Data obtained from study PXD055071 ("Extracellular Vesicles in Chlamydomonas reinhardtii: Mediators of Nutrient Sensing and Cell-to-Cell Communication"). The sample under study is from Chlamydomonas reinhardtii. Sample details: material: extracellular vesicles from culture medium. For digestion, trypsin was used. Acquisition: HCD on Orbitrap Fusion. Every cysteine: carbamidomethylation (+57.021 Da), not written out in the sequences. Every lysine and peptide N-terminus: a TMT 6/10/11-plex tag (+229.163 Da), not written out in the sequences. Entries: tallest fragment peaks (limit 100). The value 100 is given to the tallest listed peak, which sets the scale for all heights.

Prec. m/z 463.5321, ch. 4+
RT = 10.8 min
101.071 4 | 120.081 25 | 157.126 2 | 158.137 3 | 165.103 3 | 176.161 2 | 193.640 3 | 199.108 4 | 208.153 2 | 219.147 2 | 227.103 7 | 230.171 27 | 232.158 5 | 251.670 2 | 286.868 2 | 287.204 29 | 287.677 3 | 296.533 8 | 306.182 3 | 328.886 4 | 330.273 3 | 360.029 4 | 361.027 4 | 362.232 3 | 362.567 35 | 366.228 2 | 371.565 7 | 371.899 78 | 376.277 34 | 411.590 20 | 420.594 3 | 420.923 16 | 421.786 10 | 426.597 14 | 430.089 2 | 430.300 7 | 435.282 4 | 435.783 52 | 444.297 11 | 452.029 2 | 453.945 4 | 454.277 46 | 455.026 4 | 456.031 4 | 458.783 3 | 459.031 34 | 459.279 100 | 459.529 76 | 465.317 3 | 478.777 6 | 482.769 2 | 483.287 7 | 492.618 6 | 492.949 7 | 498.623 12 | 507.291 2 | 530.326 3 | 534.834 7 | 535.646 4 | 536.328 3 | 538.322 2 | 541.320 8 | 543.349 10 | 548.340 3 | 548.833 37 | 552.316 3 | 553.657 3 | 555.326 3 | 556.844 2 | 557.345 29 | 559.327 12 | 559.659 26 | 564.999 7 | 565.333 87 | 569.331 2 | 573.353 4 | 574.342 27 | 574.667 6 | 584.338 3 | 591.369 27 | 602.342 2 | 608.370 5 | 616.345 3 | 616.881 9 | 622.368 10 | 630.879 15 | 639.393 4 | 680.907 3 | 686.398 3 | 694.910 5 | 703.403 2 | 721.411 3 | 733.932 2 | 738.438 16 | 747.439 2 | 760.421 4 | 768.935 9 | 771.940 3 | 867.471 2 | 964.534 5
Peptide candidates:
1. RGSKPEFQSK | confident, 99%
PTMs: only the fixed ones; Theoretical neutral mass: 1850.0983 Da; Precursor error: +0.6 ppm; Share of listed intensity explained: 58%; Bond coverage: 8 of 9; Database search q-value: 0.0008; Protein match: Small ribosomal subunit protein eS19 (CHLRE_02g106600v5, A8I403); Protein positions: 89-98; Protein's organism: Chlamydomonas reinhardtii; Order taken from the database: G2-S3
What each peak is: 101.07 is Imm-Q; 120.08 is Imm-F; 193.64 is b1^2+; 199.11 is internal PE-CO; 227.10 is internal PE; 230.17 is intact tag; 232.16 is y2^2+; 287.68 is y3-NH3^2+; 296.53 is b4^3+; 328.89 is b5^3+; 371.90 is b6^3+; 376.28 is y1; 420.92 is b7^3+; 435.78 is b4-NH3^2+; 444.30 is b4^2+; 459.03 is precursor-H2O^4+; 459.28 is precursor-NH3^4+; 459.53 is precursor-NH3^4+ iso1; 482.77 is y6^2+; 492.62 is b9^3+; 492.95 is b9^3+ iso1; 530.33 is b3; 548.34 is b6-H2O^2+; 548.83 is b6-NH3^2+; 557.35 is b6^2+; 573.35 is y3-H2O; 574.34 is y3-NH3; 591.37 is y3; 622.37 is b7-NH3^2+; 630.88 is b7^2+; 686.40 is b8-NH3^2+; 694.91 is b8^2+; 721.41 is y4-NH3; 738.44 is y4; 867.47 is y5; 964.53 is y6